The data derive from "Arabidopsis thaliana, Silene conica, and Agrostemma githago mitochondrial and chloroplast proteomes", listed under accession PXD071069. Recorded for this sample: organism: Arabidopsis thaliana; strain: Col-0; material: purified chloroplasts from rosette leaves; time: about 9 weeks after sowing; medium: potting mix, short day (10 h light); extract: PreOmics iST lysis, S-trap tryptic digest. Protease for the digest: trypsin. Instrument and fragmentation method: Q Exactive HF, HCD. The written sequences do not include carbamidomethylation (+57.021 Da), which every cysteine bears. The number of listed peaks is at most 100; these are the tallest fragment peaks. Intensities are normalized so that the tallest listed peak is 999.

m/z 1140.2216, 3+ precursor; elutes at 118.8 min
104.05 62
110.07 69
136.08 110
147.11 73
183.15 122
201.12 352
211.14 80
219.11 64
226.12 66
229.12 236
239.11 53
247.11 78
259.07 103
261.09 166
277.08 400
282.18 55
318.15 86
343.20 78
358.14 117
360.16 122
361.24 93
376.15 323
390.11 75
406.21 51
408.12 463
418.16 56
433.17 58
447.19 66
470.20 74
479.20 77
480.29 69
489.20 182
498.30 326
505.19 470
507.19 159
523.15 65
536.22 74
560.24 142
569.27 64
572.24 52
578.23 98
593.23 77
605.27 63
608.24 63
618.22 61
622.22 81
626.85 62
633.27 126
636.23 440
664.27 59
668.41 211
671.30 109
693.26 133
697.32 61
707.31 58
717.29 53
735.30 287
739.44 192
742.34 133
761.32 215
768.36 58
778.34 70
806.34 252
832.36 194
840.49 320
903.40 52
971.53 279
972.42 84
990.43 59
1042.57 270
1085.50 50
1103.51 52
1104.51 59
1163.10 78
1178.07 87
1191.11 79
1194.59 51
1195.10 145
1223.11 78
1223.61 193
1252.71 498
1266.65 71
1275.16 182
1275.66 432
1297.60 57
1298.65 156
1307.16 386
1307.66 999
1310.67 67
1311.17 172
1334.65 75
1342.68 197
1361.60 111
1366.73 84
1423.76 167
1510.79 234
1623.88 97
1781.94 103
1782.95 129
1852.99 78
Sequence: DIM(ox)EMVAPAGPM(ox)YQAGTLSGNPLAMTAGIHTLK, probable; alternatively DIMEM(ox)VAPAGPM(ox)YQAGTLSGNPLAMTAGIHTLK, unlikely
The doubt is over which residue is modified.
Calculated monoisotopic mass: 3417.6441 Da
Intensity explained: 80%
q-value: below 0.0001
Neutral mass: 3417.643 Da
Order not shown by the fragments: D1-I2, P11-Q14, G16-T17, P22-L23, G28-I29, T31-L32
Assignments (best match): y(1) at 147.11; y(3) at 361.24; y(4) at 498.30; y(6) at 668.41; y(7) at 739.44; y(8) at 840.49; y(9) at 971.53; y(10) at 1042.57; y(12) at 1252.71; y(12) 2+ at 626.85; y(13) at 1366.73; y(14) at 1423.76; y(15) at 1510.79; y(16) at 1623.88; y(18) at 1781.94; y(19) at 1852.99; y(23) 2+ at 1194.59; y(24) 2+ at 1223.11; y(26) 2+ at 1307.16; y(27) 2+ at 1342.68; b(2) at 229.12; b(3) at 376.15; b(4) at 505.19; b(5) at 636.23; b(6) at 735.30; b(7) at 806.34; b(8) at 903.40; y(4)-H2O at 480.29; y(24)-CH4SO 2+ at 1191.11; y(26)-CH4SO 2+ at 1275.16; y(26)-NH3 2+ at 1298.65; y(27)-CH4SO 2+ at 1310.67; b(3)-H2O at 358.14; b(5)-CH4SO at 572.24; b(5)-H2O at 618.22; b(6)-CH4SO at 671.30; b(6)-H2O at 717.29; b(7)-CH4SO at 742.34; a(2) at 201.12; a(5) at 608.24; a(6) at 707.31; a(7) at 778.34; internal PL-CO at 183.15; internal PL at 211.14; internal PAG at 226.12; internal HT at 239.11; internal M(ox)E-H2O at 259.07; internal EM at 261.09; internal M(ox)E at 277.08; internal PLA at 282.18; internal AGTL at 343.20; internal EMV at 360.16; internal M(ox)EM-H2O at 390.11; internal M(ox)EM at 408.12; internal PAGPM(ox) at 470.20; internal M(ox)EMV at 507.19; internal PM(ox)YQ at 536.22; internal PAGPM(ox)Y at 633.27; internal PM(ox)YQAG at 664.27; imm. M at 104.05; imm. H at 110.07; imm. Y at 136.08; y(24) 2+ M+1 at 1223.61; y(26)-CH4SO 2+ M+1 at 1275.66; y(26) 2+ M+1 at 1307.66; y(27)-CH4SO 2+ M+1 at 1311.17; y(18) M+1 at 1782.95